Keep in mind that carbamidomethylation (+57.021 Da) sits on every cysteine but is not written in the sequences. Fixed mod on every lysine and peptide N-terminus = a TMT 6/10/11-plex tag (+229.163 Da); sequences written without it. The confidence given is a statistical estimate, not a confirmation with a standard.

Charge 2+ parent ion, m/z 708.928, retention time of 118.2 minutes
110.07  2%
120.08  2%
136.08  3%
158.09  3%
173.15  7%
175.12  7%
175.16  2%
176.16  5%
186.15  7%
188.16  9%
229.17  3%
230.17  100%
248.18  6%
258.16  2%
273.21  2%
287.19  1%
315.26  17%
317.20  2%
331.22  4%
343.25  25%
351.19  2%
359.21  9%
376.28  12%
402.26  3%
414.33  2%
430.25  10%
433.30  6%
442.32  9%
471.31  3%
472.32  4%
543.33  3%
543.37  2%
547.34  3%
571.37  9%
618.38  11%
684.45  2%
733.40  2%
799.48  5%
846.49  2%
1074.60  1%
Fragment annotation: tag ion at 230.17, a1 at 315.26, b1 at 343.25, y1 at 376.28, a2 at 414.33, y2 at 433.30, b2 at 442.32, a3 at 543.37, y3 at 547.34, b3 at 571.37, y4 at 618.38, b4 at 684.45, y5 at 733.40, b5 at 799.48, y6 at 846.49, y8 at 1074.60
Top hit: IVELDANGK, near certain
Formula: C57[13C]8H111N13[15N]2O19
Calculated mass: 1415.8390 Da
Explained intensity: 68%
Bonds covered: 8 of 8
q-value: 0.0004
Source protein: Nucleoplasmin-like domain-containing protein (EHUX00137_LOCUS24428, A0A7S3SPS0)
Protein positions: 181-189
Protein's organism: Emiliania huxleyi
Order taken from the database: none

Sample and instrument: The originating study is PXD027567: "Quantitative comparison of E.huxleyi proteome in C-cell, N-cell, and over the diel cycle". The analysed material came from Emiliania huxleyi. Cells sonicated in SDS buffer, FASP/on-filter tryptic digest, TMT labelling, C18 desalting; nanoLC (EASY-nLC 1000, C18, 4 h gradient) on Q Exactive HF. Peptides were produced with trypsin as the protease. These are HCD spectra acquired on Q Exactive HF.